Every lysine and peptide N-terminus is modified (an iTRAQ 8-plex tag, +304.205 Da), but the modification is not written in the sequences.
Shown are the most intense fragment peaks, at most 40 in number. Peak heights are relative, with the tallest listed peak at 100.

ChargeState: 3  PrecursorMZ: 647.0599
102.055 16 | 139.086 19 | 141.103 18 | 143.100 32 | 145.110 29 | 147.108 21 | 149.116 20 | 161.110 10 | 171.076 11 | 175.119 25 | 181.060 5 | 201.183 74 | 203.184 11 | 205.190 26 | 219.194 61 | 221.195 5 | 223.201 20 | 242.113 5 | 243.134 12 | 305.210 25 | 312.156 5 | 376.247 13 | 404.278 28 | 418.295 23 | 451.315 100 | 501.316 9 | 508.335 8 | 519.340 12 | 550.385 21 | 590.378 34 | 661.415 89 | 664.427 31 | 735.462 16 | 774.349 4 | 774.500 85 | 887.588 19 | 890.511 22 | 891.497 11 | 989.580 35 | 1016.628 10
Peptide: LTAALLESTANVK
Confidence in the match: 0.99
Modified residues: only the fixed ones
Elemental formula: C72[13C]14H151N21[15N]2O26
Calculated monoisotopic mass: 1938.1611 Da
Error: -1.7 ppm
Measured neutral mass: 1938.158 Da
Residues whose order the peaks leave open: S8-T9
Explained peaks:
102.055 16 "E immonium" | 139.086 19 "?" | 141.103 18 "?" | 143.100 32 "?" | 145.110 29 "?" | 147.108 21 "?" | 149.116 20 "?" | 161.110 10 "?" | 171.076 11 "?" | 175.119 25 "?" | 181.060 5 "?" | 201.183 74 "?" | 203.184 11 "?" | 205.190 26 "?" | 219.194 61 "?" | 221.195 5 "?" | 223.201 20 "?" | 242.113 5 "?" | 243.134 12 "int LE" | 305.210 25 "cleaved tag" | 312.156 5 "?" | 376.247 13 "?" | 404.278 28 "?" | 418.295 23 "b1" | 451.315 100 "y1" | 501.316 9 "?" | 508.335 8 "?" | 519.340 12 "b2" | 550.385 21 "y2" | 590.378 34 "b3" | 661.415 89 "b4" | 664.427 31 "y3" | 735.462 16 "y4" | 774.349 4 "?" | 774.500 85 "b5" | 887.588 19 "b6" | 890.511 22 "?" | 891.497 11 "?" | 989.580 35 "?" | 1016.628 10 "b7"

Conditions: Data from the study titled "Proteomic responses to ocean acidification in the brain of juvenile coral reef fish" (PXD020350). Source organism: Acanthochromis polyacanthus. Proteins were cut into peptides with trypsin. The instrument was Q Exactive HF.